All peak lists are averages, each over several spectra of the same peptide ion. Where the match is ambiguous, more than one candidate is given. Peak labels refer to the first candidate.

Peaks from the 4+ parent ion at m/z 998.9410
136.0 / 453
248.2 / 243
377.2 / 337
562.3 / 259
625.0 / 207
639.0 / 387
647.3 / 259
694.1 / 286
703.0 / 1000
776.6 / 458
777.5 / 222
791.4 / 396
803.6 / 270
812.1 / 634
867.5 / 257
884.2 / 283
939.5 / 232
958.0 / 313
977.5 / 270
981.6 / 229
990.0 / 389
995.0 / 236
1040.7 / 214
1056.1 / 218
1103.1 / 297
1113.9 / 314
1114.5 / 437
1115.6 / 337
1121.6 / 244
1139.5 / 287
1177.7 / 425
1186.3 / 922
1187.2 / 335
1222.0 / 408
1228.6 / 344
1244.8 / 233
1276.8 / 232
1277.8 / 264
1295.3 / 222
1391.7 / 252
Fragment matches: 248.2 (y(2) +TK), 562.3 (y(5) +NAE), 977.5 (y(9)), 1114.5 (y(10) +H), 1228.6 (y(11) +N), 1391.7 (y(12) +Y), 884.2 (y(15)²⁺ +YVL), 1186.3 (y(20)²⁺), 791.4 (y(20)³⁺), 1222.0 (y(21)²⁺ +A), 1295.3 (y(22)²⁺ +F), 1103.1 (y(28)³⁺), 1139.5 (b(9)), 639.0 (b(10)²⁺ +H), 703.0 (b(11)²⁺ +Q), 776.6 (b(12)²⁺ +F), 812.1 (b(13)²⁺ +A), 1113.9 (b(18)²⁺), 1040.7 (b(17)-H2O²⁺), 377.2 (y(3) or b(3)), 939.5 (b(7) or y(16)-H2O²⁺), 1244.8 (y(31)³⁺ or b(20)²⁺), 136.0 (imm(Y)), 1115.6 (y(10) iso1)
Candidate peptides:
  FNDFYHDTVHQFAPTYNEYVLYNHNEGDNAETK (firm)
Mods: none
Monoisotopic mass: 3991.7350 Da
Share of listed intensity explained: 68%
Bonds covered: 13 of 32
Residues the ladder does not order: F1-Y5, H6-V9, P14-E18, Y19-L21, N25-D28, N29-E31, T32-K33

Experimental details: In terms of species, the sample is from Zea mays. Which fragmentation method? HCD. The fragment scans are low resolution (about ±0.5 m/z).